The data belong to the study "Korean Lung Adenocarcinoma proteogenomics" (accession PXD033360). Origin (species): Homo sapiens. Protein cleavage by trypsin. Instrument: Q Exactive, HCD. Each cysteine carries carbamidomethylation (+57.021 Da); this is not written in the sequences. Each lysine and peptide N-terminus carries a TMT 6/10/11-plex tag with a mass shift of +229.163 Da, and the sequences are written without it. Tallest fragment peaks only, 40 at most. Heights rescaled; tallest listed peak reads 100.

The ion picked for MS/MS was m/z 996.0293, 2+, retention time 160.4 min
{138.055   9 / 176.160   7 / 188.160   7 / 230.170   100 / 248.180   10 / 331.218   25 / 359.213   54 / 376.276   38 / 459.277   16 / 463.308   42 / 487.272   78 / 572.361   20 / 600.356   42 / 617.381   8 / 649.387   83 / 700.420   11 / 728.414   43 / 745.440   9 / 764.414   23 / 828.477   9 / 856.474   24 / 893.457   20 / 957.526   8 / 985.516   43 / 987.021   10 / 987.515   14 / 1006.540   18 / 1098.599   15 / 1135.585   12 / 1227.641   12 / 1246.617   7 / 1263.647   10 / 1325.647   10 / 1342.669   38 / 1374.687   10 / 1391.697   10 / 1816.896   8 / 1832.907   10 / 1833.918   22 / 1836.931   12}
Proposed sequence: EQLQQEIEDWSK
ID confidence: firm
PTMs: only the fixed ones
Calculated mass: 1990.0413 Da
Error: +1.4 ppm
Cleavages seen: 11 of 11
Source protein: Transport and Golgi organization protein 1 homolog (MIA3, Q5JRA6)
Protein positions: 1361-1372
Organism: Homo sapiens
Stretches of unproven order: none
Labelled peaks: 230.17 = tag ion | 649.39 = y(3) | 487.27 = b(2) | 359.21 = b(1) | 985.52 = b(6) | 728.41 = b(4) | 463.31 = y(2) | 600.36 = b(3) | 1342.67 = b(9) | 376.28 = y(1) | 331.22 = a(1) | 856.47 = b(5) | 764.41 = y(4) | 893.46 = y(5) | 572.36 = a(3) | 1006.54 = y(6) | 459.28 = a(2) | 1098.60 = b(7) | 987.52 = parent-NH3^2+ | 1227.64 = b(8) | 1135.59 = y(7) | 700.42 = a(4) | 987.02 = parent-H2O^2+ | 1325.65 = b(9)-NH3 | 1391.70 = y(9) | 1263.65 = y(8) | 828.48 = a(5) | 957.53 = a(6) | 1246.62 = y(8)-NH3